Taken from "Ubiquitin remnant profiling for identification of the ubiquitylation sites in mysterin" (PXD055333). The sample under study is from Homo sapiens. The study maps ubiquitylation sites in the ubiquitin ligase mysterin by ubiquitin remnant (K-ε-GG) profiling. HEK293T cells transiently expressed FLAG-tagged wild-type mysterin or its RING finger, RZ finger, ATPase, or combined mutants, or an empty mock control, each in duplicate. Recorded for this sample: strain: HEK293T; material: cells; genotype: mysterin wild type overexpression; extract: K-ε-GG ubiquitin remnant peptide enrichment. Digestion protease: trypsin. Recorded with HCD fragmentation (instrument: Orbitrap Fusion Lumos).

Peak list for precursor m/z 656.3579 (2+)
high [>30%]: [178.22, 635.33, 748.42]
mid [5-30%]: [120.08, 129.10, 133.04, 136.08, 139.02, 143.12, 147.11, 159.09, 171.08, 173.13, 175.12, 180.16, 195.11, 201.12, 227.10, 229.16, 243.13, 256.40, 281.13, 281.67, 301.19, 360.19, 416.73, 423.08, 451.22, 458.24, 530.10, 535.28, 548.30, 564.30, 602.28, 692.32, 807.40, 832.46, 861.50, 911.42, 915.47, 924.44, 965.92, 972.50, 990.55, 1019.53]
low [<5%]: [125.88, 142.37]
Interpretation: [Gln->pyro-Glu]-QPIELLSMK[GG]R
P(correct): 99%
Modified residues: cyclisation to pyroglutamate on the N-terminus and a diglycine remnant of ubiquitin on K9
Precursor mass error: -0.3 ppm
Explained intensity: 29%
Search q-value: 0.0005
Protein: Pre-mRNA-splicing factor SPF27 (BCAS2, O75934)
Position in protein: 77-86
Protein's organism: Homo sapiens
Measured neutral mass: 1310.701 Da
Residues the ladder does not order: Q1-I3, M8-K9
Fragment assignments:
- y4, 635.33
- y5, 748.42
- b4, 451.22
- y6, 861.50
- y7, 990.55
- b5, 564.30
- y3, 548.30
- y1, 175.12